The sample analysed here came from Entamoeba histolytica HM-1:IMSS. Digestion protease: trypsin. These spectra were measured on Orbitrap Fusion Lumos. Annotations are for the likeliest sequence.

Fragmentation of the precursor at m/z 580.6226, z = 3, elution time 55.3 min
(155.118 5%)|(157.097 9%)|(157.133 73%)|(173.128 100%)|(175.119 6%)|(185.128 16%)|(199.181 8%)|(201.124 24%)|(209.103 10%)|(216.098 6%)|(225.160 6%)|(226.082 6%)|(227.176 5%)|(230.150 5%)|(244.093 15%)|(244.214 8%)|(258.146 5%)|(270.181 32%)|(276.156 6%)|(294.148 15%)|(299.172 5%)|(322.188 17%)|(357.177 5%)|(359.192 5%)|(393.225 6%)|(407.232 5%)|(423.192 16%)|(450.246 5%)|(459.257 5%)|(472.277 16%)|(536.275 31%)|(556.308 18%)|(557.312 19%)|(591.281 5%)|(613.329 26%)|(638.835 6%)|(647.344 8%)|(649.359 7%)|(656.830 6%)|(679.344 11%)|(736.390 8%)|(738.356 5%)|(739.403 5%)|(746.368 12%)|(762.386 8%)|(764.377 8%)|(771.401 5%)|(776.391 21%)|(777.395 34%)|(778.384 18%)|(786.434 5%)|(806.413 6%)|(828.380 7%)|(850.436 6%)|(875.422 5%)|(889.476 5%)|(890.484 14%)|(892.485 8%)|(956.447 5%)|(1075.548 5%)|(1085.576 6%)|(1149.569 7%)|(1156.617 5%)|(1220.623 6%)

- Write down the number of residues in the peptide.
  14 residues long.

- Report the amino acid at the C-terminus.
  K, that is, lysine.

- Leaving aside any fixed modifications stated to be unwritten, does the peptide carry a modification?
  Yes - oxidation on M13.

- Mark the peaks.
  y2 294.15; y3 407.23; y4 536.28; y6 828.38; y7 956.45; y10^2 656.83; b2 185.13; b3 299.17; b9 1075.55; y2-CH4SO 230.15; y4-CH4SO 472.28; y9-H2O^2 591.28; a2 157.13; internal LNE 357.18

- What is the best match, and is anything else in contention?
  ALNELDKQYEELM(ox)K
Est. probability: 99%
Likely co-fragmented peptide: TVAIHAGLENSIIM(ox)EK, charge 3, m/z 581.31; its peaks: b2 201.12; y2 276.16; y3 423.19; y5 649.36; y6 736.39; y7 850.44; b9 892.49; y11 1220.62